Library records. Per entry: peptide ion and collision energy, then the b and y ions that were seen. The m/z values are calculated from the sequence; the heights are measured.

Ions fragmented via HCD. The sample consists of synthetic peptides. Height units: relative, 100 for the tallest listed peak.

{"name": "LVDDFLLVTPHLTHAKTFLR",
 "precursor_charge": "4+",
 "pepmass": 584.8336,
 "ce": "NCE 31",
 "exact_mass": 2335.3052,
 "productMz": [660.8804, 817.4805, 760.9384, 711.4042, 612.3540, 213.1598, 874.0225, 973.5578, 872.5101, 175.1190, 703.3661, 1086.6418, 735.4512, 328.1867, 474.6053, 536.3191, 543.8246, 440.9227, 443.2137, 590.2820, 664.4141, 947.5567, 1320.7535, 408.5718, 816.4502, 1062.5836],
 "RelativeIntensity": [100, 82, 61, 59, 36, 30, 26, 18, 13, 10, 9, 9, 6, 5, 5, 5, 5, 3, 3, 3, 3, 3, 3, 2, 2, 2],
 "ann": ["y11++", "y14++", "y13++", "y12++", "y10++", "b2", "y15++", "y8", "y7", "y1", "b6", "y9", "y6", "b3", "y12+++", "y4", "y9++", "y11+++", "b4", "b5", "y5", "y16++", "y11", "y10+++", "b7", "y18++"]}

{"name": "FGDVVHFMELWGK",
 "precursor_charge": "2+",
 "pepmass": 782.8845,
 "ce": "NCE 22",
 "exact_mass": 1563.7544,
 "productMz": [1047.5081, 910.4492, 518.2609, 1146.5764, 204.1343, 419.1925, 655.3198, 1361.6348, 390.2136, 503.2976, 1175.5554, 320.1241, 623.3260, 1062.4713, 763.3807, 802.3882, 680.8395, 573.7919, 147.1128, 524.2577, 1418.6561, 709.3503, 933.4287, 632.3402],
 "RelativeIntensity": [100, 50, 45, 44, 40, 36, 36, 35, 33, 29, 27, 25, 25, 23, 21, 20, 19, 18, 17, 13, 12, 11, 10, 9],
 "ann": ["y8", "y7", "b5", "y9", "y2", "b4", "b6", "b11", "y3", "y4", "b10", "b3", "y10++", "b9", "y6", "b7", "y11++", "y9++", "y1", "y8++", "b12", "y12++", "b8", "y5"]}

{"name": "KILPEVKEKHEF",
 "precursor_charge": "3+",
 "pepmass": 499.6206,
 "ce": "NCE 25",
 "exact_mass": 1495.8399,
 "productMz": [628.3377, 458.7480, 571.7957, 684.8797, 581.3657, 689.3253, 432.1878, 409.2138, 601.8664, 166.0863, 533.3370, 817.4203, 680.4341, 666.3877, 1142.5841, 295.1288, 355.2704, 560.2827, 242.1863, 916.4887, 937.5717],
 "RelativeIntensity": [100, 92, 89, 87, 39, 21, 15, 13, 13, 10, 9, 9, 8, 7, 7, 6, 6, 6, 5, 4, 3],
 "ann": ["y10++", "y7++", "y9++", "y11++", "b5", "y5", "y3", "y6++", "b10++", "y1", "b9++", "y6", "b6", "b11++", "y9", "y2", "b3", "y4", "b2", "y7", "b8"]}

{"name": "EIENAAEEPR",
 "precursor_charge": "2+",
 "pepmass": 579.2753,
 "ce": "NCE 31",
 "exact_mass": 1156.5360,
 "productMz": [601.2940, 915.4166, 272.1717, 786.3741, 530.2569, 672.3311, 401.2143, 243.1339, 175.1190, 372.1765, 557.2566, 486.2195],
 "RelativeIntensity": [100, 97, 79, 70, 61, 52, 29, 21, 8, 6, 6, 2],
 "ann": ["y5", "y8", "y2", "y7", "y4", "y6", "y3", "b2", "y1", "b3", "b5", "b4"]}